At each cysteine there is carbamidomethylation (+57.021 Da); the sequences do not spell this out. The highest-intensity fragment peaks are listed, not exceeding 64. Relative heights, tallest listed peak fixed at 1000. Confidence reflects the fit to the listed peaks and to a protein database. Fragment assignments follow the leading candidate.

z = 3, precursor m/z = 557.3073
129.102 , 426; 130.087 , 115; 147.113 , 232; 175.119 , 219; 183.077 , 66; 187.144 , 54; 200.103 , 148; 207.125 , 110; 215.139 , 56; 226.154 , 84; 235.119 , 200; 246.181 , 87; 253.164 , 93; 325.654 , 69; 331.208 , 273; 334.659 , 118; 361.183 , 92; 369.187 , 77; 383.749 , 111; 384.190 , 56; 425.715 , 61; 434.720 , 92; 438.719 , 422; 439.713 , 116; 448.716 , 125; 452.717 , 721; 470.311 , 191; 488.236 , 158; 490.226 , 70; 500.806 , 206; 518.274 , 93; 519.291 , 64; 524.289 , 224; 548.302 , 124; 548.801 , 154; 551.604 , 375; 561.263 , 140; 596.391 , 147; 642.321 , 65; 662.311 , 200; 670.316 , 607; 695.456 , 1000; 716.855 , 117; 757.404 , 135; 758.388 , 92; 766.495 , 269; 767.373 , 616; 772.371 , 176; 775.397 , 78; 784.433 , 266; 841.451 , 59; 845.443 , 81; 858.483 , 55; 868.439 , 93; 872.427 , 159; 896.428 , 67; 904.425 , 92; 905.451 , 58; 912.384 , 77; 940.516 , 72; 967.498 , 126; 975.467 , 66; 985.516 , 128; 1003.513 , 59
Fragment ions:
m/z 470.311: y4
m/z 695.456: y6
m/z 766.495: y7
m/z 383.749: y7^2
m/z 500.806: y9^2
m/z 757.404: y14^2
m/z 369.187: b3
m/z 670.316: b6
m/z 767.373: b7
m/z 384.190: b7^2
m/z 904.425: b8
m/z 452.717: b8^2
m/z 975.467: b9
m/z 488.236: b9^2
m/z 642.321: a6
Suggested sequence: RPDATEPHAPKPVRV
P(correct): 0.99
Mods: none | Formula: C73H120N24O21 | Precursor error: -3.5 ppm | Protein match: Gcp-like domain-containing protein (FRAAL1128, Q0RRM5) | Location: 254-268 | Observed mass: 1668.900 Da
Apparently also in the isolation window: HTGRTDVELTAEGER [z=3] - y1 175.119, y3 361.183, y4 490.226, y5 561.263, y6 662.311, y7 775.397, b8 896.428

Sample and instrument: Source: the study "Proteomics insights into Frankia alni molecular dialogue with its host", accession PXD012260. The sample analysed here came from Frankia alni ACN14a. Proteolysis: trypsin. The experiment used Q Exactive as its mass spectrometer.